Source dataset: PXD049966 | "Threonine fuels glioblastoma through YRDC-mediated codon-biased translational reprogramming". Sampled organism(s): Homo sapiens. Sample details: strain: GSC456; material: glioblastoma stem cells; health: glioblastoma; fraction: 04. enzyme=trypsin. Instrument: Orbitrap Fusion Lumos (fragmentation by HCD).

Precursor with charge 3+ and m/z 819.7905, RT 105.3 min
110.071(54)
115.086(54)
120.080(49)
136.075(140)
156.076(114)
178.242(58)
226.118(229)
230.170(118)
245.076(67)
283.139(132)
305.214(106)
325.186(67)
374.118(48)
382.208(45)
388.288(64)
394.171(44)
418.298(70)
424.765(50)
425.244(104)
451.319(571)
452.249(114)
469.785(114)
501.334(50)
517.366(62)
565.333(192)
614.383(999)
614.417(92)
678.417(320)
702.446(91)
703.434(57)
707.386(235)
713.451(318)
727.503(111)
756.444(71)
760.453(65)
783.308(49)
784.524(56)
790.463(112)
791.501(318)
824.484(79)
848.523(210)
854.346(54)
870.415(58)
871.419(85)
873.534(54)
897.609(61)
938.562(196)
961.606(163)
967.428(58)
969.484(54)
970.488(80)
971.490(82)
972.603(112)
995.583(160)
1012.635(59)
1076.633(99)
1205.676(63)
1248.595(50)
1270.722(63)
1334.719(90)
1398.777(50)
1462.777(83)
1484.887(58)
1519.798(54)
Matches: {"[TMTpro]-M[Oxidation]ILIGIDEEQGPQVYK[TMTpro]": 0.99}
Mods: a TMTpro tag on the N-terminus, oxidation on M1 and a TMTpro tag on K16
Precursor mass error: +0.6 ppm
Intensity explained: 71%
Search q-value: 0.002
From protein: Proteasome subunit alpha type-6 (PSMA6, P60900)
Position in protein: 138-153
Organism: Homo sapiens
Residues the ladder does not order: P12-Q13
Peak annotations:
110.071(54) = ?
115.086(54) = ?
120.080(49) = ?
136.075(140) = immonium Y
156.076(114) = ?
178.242(58) = ?
226.118(229) = PQ internal
230.170(118) = ?
245.076(67) = DE internal
283.139(132) = QGP internal
305.214(106) = cleaved tag
325.186(67) = PQV internal
374.118(48) = DEE internal
382.208(45) = GPQV internal
388.288(64) = ?
394.171(44) = ?
418.298(70) = ?
424.765(50) = ?
425.244(104) = ?
451.319(571) = y1
452.249(114) = b1
469.785(114) = y5++
501.334(50) = b2-CH4SO
517.366(62) = ?
565.333(192) = b2
614.383(999) = y2
614.417(92) = b3-CH4SO
678.417(320) = b3
702.446(91) = ?
703.434(57) = ?
707.386(235) = ?
713.451(318) = y3
727.503(111) = b4-CH4SO
756.444(71) = ?
760.453(65) = ?
783.308(49) = ?
784.524(56) = b5-CH4SO
790.463(112) = ?
791.501(318) = b4
824.484(79) = y4-NH3
848.523(210) = b5
854.346(54) = ?
870.415(58) = ?
871.419(85) = ?
873.534(54) = ?
897.609(61) = b6-CH4SO
938.562(196) = y5
961.606(163) = b6
967.428(58) = ?
969.484(54) = ?
970.488(80) = ?
971.490(82) = ?
972.603(112) = ?
995.583(160) = y6
1012.635(59) = b7-CH4SO
1076.633(99) = b7
1205.676(63) = b8
1248.595(50) = ?
1270.722(63) = b9-CH4SO
1334.719(90) = b9
1398.777(50) = b10-CH4SO
1462.777(83) = b10
1484.887(58) = ?
1519.798(54) = b11